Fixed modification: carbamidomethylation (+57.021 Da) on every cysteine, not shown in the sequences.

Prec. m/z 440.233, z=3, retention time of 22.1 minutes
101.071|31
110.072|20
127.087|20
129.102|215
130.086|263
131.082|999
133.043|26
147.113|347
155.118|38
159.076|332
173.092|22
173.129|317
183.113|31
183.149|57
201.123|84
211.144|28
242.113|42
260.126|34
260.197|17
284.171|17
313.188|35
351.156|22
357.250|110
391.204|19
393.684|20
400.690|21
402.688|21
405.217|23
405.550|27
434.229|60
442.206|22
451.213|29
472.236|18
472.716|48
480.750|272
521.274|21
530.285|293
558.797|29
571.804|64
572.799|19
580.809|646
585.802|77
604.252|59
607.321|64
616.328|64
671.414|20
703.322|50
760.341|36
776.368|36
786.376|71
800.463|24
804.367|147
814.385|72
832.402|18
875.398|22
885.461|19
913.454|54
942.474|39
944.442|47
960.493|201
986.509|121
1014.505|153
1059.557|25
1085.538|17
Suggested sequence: SATVCERGTPIK
Certainty: firm, 99%
Mods: only the fixed ones
Chemical formula: C54H95N17O19S
Theoretical neutral mass: 1317.6711 Da
Intensity explained: 81%
Cleavages seen: 10 of 11
Order not shown by the fragments: G8-T9
Peak assignments: 147.11 [y(1) +K] | 260.20 [y(2) +I] | 357.25 [y(3) +P] | 671.41 [y(6) +RGT] | 800.46 [y(7) +E] | 960.49 [y(8) +C] | 480.75 [y(8)++] | 1059.56 [y(9) +V] | 530.29 [y(9)++] | 580.81 [y(10)++ +T] | 616.33 [y(11)++ +A] | 159.08 [b(2) +SA] | 260.13 [b(3) +T] | 804.37 [b(7)] | 402.69 [b(7)++] | 129.10 [y(1)-H2O] | 130.09 [y(1)-NH3] | 942.47 [y(8)-H2O] | 472.24 [y(8)-NH3++] | 521.27 [y(9)-H2O++] | 571.80 [y(10)-H2O++] | 607.32 [y(11)-H2O++] | 242.11 [b(3)-H2O] | 393.68 [b(7)-H2O++] | 472.72 [b(9)-H2O++] | 131.08 [a(2)] | 776.37 [a(7)] | 434.23 [prec-H2O+++] | 173.09 [int. AT] | 173.13 [int. TV-CO] | 183.11 [int. TV-H2O] | 183.15 [int. PI-CO] | 201.12 [int. TV] | 211.14 [int. PI] | 133.04 [C(cam) immonium]

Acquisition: The sample was taken from Homo sapiens. Protease: trypsin. The technique used to fragment the peptides was HCD.